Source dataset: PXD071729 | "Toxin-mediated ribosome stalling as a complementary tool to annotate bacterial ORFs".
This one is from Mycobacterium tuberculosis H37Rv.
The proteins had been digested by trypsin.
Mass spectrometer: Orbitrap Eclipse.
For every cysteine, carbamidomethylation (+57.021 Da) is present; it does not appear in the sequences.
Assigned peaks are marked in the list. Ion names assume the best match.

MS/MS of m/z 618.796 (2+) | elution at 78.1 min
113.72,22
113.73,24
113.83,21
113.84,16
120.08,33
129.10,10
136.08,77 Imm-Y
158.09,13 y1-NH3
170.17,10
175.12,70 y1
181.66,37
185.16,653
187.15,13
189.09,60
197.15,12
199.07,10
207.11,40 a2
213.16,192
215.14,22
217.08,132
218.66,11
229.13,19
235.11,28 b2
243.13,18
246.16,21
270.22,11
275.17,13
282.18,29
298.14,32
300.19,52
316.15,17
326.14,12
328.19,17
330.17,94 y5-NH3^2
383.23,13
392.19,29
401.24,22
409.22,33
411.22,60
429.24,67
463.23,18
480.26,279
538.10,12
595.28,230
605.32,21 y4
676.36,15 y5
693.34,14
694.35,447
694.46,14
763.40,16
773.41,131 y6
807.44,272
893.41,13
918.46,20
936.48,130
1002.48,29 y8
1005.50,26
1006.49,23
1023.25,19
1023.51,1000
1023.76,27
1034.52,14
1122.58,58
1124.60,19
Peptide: YANDPAWIMR - fairly confident, 90%
Modified residues: none | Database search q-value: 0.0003 | Taxon: Mycobacterium tuberculosis | Observed mass: 1235.577 Da
Apparently also in the isolation window: LVSEIVDAYAR, 2+, precursor 618.34. Ions: 213.16 is b2 | 246.16 is y2 | 300.19 is b3 | 409.22 is y3 | 429.24 is b4 | 480.26 is y4 | 595.28 is y5 | 694.35 is y6 | 807.44 is y7 | 936.48 is y8 | 1023.51 is y9 | 1122.58 is y10